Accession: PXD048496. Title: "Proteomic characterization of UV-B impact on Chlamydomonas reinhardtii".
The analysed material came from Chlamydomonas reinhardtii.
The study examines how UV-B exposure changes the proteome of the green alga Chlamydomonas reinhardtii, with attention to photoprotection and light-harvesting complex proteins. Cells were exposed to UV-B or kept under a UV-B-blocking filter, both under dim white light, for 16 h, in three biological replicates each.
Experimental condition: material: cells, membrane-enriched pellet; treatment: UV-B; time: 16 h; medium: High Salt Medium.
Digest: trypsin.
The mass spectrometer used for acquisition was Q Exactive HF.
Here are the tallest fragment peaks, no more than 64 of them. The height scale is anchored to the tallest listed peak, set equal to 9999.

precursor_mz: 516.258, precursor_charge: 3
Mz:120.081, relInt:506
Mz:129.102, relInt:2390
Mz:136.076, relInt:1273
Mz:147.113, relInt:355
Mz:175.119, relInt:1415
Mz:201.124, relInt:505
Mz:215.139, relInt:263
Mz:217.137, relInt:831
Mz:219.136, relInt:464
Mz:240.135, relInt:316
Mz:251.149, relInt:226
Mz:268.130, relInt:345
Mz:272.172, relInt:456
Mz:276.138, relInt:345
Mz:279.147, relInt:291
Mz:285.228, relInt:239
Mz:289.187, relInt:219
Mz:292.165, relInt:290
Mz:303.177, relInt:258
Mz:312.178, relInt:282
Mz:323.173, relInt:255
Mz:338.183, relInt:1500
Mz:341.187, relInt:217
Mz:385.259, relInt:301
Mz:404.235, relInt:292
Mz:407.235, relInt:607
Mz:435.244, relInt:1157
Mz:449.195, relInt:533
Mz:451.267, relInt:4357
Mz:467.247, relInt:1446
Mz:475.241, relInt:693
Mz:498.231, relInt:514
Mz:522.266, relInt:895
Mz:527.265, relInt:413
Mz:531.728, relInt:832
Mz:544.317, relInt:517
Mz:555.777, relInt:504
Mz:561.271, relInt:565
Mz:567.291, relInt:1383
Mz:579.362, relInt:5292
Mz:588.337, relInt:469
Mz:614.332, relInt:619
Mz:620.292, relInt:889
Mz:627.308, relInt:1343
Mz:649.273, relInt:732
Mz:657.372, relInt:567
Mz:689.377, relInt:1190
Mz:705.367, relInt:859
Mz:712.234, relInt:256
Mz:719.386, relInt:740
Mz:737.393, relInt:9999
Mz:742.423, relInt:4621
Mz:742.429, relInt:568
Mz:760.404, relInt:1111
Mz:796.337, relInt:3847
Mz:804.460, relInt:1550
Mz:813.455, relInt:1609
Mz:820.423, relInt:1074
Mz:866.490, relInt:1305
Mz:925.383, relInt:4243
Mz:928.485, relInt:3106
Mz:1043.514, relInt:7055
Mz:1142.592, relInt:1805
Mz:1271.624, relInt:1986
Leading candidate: M(+15.99)KEVDDAYKLYR 99%
Elemental formula: C68H107N17O22S
Calculated mass: 1545.7497 Da
Cleavages seen: 11 of 11
Source protein: Succinate dehydrogenase [ubiquinone] iron-sulfur subunit, mitochondrial (CHLRE_06g264200v5, A8HX04)
Protein's organism: Chlamydomonas reinhardtii
Observed mass: 1545.752 Da
Annotated peaks: 1043.514 y8; 579.362 y4; 742.423 y5; 451.267 y3; 928.485 y7; 1271.624 y10; 1142.592 y9; 813.455 y6; 338.183 y2; 467.247 y11^3; 175.119 y1; 627.308 y10-H2O^2; 136.076 imm Y; 522.266 y8^2; 407.235 y6^2; 276.138 b2; 292.165 int YK